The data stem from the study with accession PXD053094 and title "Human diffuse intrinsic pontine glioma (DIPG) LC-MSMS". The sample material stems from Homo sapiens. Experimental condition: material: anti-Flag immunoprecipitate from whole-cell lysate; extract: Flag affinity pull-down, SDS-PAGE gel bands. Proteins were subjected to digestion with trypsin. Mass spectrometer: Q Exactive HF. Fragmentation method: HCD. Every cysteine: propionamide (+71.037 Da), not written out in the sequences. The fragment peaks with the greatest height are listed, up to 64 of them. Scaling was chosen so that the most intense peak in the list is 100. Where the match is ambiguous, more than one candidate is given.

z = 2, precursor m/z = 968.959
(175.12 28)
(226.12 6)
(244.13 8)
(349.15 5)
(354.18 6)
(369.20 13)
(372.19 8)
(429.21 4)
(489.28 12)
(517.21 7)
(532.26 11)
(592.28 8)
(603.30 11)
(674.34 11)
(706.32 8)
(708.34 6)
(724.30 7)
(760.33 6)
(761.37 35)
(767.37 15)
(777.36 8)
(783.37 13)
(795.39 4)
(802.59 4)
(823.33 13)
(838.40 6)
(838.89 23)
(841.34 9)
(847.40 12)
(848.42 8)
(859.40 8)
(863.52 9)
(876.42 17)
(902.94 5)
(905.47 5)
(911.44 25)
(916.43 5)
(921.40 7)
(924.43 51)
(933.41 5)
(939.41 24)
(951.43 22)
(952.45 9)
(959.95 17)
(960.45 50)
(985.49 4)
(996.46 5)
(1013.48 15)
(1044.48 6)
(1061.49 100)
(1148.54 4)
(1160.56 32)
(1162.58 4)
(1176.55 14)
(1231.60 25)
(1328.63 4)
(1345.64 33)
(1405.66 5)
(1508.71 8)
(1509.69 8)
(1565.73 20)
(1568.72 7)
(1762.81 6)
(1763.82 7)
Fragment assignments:
175.12 y1
369.20 y3
532.26 y4
603.30 y5
674.34 y6
761.37 y7
924.43 y8
1061.49 y9
1160.56 y10
1231.60 y11
1345.64 y12
1508.71 y13
1565.73 y14
783.37 y14(2+)
847.40 y15(2+)
911.44 y16(2+)
244.13 b2
372.19 b3
429.21 b4
592.28 b5
706.32 b6
777.36 b7
876.42 b8
1013.48 b9
1176.55 b10
1405.66 b13
1568.72 b14
1762.81 b16
838.40 y15-H2O(2+)
838.89 y15-NH3(2+)
226.12 b2-H2O
354.18 b3-H2O
760.33 b7-NH3
859.40 b8-NH3
996.46 b9-NH3
985.49 a9
1148.54 a10
959.95 prec-H2O(2+)
960.45 prec-NH3(2+)
349.15 int QGY
1763.82 b16+i
Sequence: DKQGYNAVHYSAAYGHR - secure
Chemical formula: C85H121N27O26 | Species: Homo sapiens | Measured neutral mass: 1935.903 Da | Residues whose order the peaks leave open: G15-H16